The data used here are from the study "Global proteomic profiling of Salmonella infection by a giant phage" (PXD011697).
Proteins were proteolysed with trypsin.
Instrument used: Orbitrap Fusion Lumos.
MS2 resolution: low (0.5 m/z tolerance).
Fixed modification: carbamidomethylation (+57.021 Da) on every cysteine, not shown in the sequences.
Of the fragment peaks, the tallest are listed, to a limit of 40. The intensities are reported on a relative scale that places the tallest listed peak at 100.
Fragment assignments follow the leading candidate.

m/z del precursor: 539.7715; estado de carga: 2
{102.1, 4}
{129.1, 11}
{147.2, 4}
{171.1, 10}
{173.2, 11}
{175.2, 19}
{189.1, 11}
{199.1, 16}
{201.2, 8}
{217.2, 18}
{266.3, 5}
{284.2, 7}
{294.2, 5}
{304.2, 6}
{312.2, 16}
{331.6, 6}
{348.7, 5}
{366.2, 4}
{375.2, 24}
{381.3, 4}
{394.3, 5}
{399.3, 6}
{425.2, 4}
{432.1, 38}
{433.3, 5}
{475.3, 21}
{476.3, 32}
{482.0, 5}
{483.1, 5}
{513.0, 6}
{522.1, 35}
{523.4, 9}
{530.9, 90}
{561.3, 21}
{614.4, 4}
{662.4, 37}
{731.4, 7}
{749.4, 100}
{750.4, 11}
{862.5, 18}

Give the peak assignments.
[(749.4, "y6"), (530.9, "p-H2O^2"), (432.1, "y7^2"), (662.4, "y5"), (375.2, "y6^2"), (475.3, "y8^2"), (561.3, "y4"), (175.2, "y1"), (862.5, "y7"), (217.2, "b2"), (199.1, "b2-H2O"), (312.2, "b3-H2O"), (750.4, "y6 13C"), (189.1, "a2"), (731.4, "y6-H2O"), (304.2, "y2"), (399.3, "b4-H2O"), (366.2, "y6-H2O^2"), (102.1, "a1")]

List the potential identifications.
- ESISTEKER [secure]

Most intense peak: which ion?
That's y6 at m/z 749.4, in other words the last 6 residues (STEKER), charge 1+.

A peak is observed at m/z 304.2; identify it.
m/z 304.2 is assigned as y2, that is, the last 2 residues (ER), charge 1+.

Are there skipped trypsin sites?
No cut occurred after K7, so the count is 1.

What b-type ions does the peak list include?
b2.